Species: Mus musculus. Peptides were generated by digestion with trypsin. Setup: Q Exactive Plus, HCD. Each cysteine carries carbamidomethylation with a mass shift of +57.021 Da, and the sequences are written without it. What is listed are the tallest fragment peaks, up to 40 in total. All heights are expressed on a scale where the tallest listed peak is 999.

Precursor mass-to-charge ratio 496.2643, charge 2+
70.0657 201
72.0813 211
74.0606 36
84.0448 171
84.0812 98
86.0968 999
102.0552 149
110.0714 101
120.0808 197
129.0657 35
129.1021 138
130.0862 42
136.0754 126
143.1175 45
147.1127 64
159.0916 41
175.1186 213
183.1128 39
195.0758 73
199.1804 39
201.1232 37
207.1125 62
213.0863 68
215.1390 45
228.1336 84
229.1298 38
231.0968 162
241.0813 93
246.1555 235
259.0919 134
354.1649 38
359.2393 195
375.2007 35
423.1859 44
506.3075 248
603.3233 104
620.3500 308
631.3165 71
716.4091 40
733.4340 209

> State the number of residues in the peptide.
8 residues.

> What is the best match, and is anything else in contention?
EELNFLAR (confident)

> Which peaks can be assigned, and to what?
84.0448: imm(E-H2O)
86.0968: imm(L/I)
102.0552: a1
120.0808: imm(F)
175.1186: y1
228.1336: internal LN
229.1298: y2-NH3
231.0968: a2
241.0813: b2-H2O
246.1555: y2
259.0919: b2
354.1649: b3-H2O
359.2393: y3
375.2007: internal LNF
506.3075: y4
603.3233: y5-NH3
620.3500: y5
716.4091: y6-NH3
733.4340: y6

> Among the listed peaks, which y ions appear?
y1, y2, y3, y4, y5 and y6.

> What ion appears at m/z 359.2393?
m/z 359.2393 is assigned as y3, that is, the last 3 residues (LAR), charge 1+.